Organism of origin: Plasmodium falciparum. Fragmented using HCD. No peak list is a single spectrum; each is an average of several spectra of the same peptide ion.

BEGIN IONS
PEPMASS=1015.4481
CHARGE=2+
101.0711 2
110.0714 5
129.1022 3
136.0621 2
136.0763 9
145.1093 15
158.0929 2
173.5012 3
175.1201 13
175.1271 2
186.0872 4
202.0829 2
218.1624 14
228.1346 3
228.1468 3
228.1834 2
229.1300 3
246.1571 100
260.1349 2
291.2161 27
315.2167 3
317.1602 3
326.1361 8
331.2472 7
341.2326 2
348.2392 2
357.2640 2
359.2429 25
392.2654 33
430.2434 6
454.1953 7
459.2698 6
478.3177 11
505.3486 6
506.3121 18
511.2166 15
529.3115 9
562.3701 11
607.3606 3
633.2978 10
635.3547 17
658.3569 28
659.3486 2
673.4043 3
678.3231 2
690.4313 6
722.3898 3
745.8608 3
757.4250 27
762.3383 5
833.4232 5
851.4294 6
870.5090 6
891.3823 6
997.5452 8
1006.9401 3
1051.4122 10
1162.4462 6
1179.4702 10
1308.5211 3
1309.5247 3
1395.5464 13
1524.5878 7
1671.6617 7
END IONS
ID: (itraq4)-TIFESEQC(cam)EESNADAR
Match confidence: firm
Runners-up: n/a
Matched intensity: 57%; Residues the ladder does not order: S11-A15
Peaks accounted for: imm(Q) 101.0711 | cleaved tag 145.1093 | y1-NH3 158.0929 | y1 175.1201 | internal NA 186.0872 | internal SN 202.0829 | a1 218.1624 | y2-H2O 228.1468 | y2-NH3 229.1300 | b1 246.1571 | a2 331.2472 | b2-H2O 341.2326 | b2 359.2429 | a3 478.3177 | b3 506.3121 | a4 607.3606 | y6 633.2978 | b4 635.3547 | b5 722.3898 | y7 762.3383 | b6-H2O 833.4232 | b6 851.4294 | y8 891.3823 | precursor-NH3²⁺ 1006.9401 | y9 1051.4122 | y10-NH3 1162.4462 | y10 1179.4702 | y11 1308.5211 | y11+i 1309.5247 | y12 1395.5464 | y13 1524.5878 | y14 1671.6617